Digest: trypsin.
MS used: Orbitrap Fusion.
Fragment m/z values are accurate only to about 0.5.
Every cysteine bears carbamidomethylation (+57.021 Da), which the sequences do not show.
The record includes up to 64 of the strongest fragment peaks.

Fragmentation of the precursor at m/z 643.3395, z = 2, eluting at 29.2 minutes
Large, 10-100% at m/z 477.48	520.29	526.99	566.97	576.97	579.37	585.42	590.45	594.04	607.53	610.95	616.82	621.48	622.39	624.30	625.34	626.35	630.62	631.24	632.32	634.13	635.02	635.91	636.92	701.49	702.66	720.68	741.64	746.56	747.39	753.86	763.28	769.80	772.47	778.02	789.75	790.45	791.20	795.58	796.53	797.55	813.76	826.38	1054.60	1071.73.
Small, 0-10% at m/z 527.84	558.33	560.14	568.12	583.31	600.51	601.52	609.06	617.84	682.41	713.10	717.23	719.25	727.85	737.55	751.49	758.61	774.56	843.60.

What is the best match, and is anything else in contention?
VDVEAAGGEILGR, firm, 99%

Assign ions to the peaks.
701.49 is y(7) | 772.47 is y(8) | 843.60 is y(9) | 1071.73 is y(11) | 585.42 is b(6) | 1054.60 is b(11) | 624.30 is b(7)-H2O | 634.13 is precursor-H2O^2+

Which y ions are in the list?
y7, y8, y9 and y11.

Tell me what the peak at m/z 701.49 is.
The peak at m/z 701.49 comes from y(7), that is, the last 7 residues (GGEILGR), charge 1+.

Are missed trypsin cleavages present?
It has none.

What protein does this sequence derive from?
Globin B2 (GLNB2, A0A1K0FUK6), residues 19 to 31.